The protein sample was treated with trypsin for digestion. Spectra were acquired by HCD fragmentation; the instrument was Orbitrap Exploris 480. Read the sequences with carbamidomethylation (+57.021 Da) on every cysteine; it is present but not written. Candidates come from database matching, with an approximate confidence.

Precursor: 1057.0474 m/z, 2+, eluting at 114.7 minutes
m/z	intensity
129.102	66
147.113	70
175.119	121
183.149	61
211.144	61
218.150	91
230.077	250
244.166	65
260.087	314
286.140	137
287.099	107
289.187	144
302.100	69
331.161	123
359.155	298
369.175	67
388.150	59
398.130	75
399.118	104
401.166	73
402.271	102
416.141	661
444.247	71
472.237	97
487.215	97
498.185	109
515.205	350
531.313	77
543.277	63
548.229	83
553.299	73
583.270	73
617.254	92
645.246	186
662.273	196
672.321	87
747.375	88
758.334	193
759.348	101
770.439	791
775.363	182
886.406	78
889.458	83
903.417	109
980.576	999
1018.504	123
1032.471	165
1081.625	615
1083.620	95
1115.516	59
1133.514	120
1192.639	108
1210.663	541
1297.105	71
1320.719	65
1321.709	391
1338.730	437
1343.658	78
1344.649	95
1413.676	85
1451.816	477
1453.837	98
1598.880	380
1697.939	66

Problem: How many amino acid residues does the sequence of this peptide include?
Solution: The peptide has 20 residues.

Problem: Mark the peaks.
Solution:
y1	147.113
y2	218.150
y3	289.187
y4	402.271
y5	531.313
y8	770.439
y10	980.576
y11	1081.625
y12	1210.663
y13	1338.730
y14	1451.816
y15	1598.880
y16	1697.939
b2	230.077
b3	287.099
b4	416.141
b5	515.205
b6	662.273
b7	775.363
b8	903.417
b9	1032.471
b10	1133.514
b12	1343.658
y1-H2O	129.102
y13-H2O	1320.719
y13-NH3	1321.709
b4-H2O	398.130
b4-NH3	399.118
b5-NH3	498.185
b6-NH3	645.246
b7-NH3	758.334
a5	487.215
int PI-CO	183.149
int PI	211.144
int GEV	286.140
int DGE	302.100
int QET	359.155
int PAAE	369.175
int DGEV	401.166
int LQET	472.237
int PAAEIA	553.299

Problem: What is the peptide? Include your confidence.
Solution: NDGEVFLQETPIPAAEIAAK
Estimated confidence: 99%
Alternative assignments: nothing close